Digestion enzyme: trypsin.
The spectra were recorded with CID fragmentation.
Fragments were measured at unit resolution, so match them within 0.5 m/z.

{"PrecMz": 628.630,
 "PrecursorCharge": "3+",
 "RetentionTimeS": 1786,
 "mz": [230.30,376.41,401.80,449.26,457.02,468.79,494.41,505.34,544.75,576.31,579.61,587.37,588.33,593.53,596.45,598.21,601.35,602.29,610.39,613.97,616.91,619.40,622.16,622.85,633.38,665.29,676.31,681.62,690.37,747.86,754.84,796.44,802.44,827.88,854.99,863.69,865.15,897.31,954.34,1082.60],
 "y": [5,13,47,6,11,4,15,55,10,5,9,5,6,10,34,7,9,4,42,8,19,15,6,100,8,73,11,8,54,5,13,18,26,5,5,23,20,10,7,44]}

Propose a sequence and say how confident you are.
[+229.1629]-C[+57.0215]DAGYTGQHC[+57.0215]EK[+229.1629]
Confidence in the match: high, 99%
Also possible: -

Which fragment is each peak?
y1 at 376.41; y4++ at 401.80; b6++ at 449.26; b7-H2O++ at 468.79; y6++ at 494.41; b2 or y2 at 505.34; y7++ at 544.75; b3 at 576.31; b9-H2O++ at 601.35; b9++ at 610.39; precursor-H2O+++ at 622.85; b4 at 633.38; y3 at 665.29; y10++ or b10++ at 690.37; y11++ at 747.86; b11++ at 754.84; b5 at 796.44; y4 at 802.44; b8 at 1082.60

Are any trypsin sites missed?
Count: 0.

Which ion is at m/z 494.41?
Ion: y6++. m/z: 494.41. Corresponds to the last 6 residues (GQHCEK), charge 2+.